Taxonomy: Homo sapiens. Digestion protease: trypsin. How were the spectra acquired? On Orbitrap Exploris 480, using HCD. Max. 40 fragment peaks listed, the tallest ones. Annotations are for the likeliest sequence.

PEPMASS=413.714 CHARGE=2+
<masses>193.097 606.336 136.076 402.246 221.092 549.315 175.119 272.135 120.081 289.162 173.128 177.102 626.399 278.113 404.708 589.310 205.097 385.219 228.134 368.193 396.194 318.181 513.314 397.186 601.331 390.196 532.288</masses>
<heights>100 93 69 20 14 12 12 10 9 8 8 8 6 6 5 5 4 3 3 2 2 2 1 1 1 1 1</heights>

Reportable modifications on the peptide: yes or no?
The answer is no.

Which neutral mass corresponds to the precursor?
That works out to 825.413 Da: (m/z − 1.00728) × 2.

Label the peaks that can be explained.
y1	175.12
y2	289.16
y3	402.25
y4	549.32
y5	606.34
b2	221.09
b3	278.11
y2-NH3	272.14
y3-NH3	385.22
y4-NH3	532.29
y5-NH3	589.31
a2	193.10
precursor-H2O^2	404.71
int(GF-CO)	177.10
int(GF)	205.10
int(IN)	228.13
int(GFI)	318.18
immonium F	120.08
immonium Y	136.08

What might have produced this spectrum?
GYGFINR
Confidence: very strong
Also possible: none in contention

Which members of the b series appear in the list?
b2 and b3.

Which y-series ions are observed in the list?
y1, y2, y3, y4 and y5.